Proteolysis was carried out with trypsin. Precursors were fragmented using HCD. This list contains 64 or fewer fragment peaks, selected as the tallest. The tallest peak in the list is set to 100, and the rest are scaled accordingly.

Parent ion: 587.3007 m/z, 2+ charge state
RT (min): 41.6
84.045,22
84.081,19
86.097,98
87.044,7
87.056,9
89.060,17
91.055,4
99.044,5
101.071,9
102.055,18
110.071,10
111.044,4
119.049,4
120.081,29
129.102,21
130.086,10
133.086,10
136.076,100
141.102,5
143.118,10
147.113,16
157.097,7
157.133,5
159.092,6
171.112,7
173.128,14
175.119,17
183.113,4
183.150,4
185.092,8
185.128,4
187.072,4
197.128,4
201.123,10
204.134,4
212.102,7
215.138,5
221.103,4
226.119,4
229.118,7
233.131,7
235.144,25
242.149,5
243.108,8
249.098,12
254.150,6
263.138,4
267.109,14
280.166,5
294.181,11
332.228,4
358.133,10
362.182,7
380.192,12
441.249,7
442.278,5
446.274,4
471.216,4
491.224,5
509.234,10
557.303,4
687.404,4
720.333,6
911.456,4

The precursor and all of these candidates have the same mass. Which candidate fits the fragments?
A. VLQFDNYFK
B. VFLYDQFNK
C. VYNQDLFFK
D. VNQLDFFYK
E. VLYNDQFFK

C - VYNQDLFFK. Matched b and y ions by option: 2 for A, 1 for B, 5 for C, 1 for D and 3 for E.

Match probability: 0.95
Peak labels: 136.08 = Y immonium; 86.10 = L/I immonium; 120.08 = F immonium; 235.14 = a2; 84.05 = Q-NH3 immonium; 129.10 = y1-H2O; 84.08 = K-NH3 immonium; 147.11 = y1; 294.18 = y2; 358.13 = int NQD; 130.09 = y1-NH3; 201.12 = int DL-CO; 101.07 = Q immonium; 87.06 = N immonium; 243.11 = int NQ; 229.12 = int DL; 441.25 = y3; 911.46 = y7; 471.22 = int NQDL; 263.14 = b2